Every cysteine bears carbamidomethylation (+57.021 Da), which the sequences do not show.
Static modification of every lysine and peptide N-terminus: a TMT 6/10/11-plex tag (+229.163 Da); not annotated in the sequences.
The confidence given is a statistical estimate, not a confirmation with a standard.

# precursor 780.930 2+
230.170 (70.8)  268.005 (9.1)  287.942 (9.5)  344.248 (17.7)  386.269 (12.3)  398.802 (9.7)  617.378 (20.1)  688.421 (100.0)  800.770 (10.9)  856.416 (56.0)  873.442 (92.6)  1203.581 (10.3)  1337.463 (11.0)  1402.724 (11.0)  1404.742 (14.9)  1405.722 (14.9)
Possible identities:
* RGEWDAPSGK, 90%
Chemical formula: C63[13C]8H111N17[15N]2O20
Monoisotopic mass: 1559.8462 Da
Cleavages seen: 3 of 9
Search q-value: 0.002
Taxon: Homo sapiens
Assigned peaks:
617.378 y_4
688.421 y_5 +A
386.269 b_1 +R
873.442 b_5
856.416 b_5-NH3
230.170 cleaved tag

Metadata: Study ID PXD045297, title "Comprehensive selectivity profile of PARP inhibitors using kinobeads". The biological material was derived from Homo sapiens. Experimental condition: material: lysate mix of HEK293, K-562, HepG2 cells and placenta; method: kinobeads pull-down, TMT labelled. The peptides come from proteins digested with trypsin.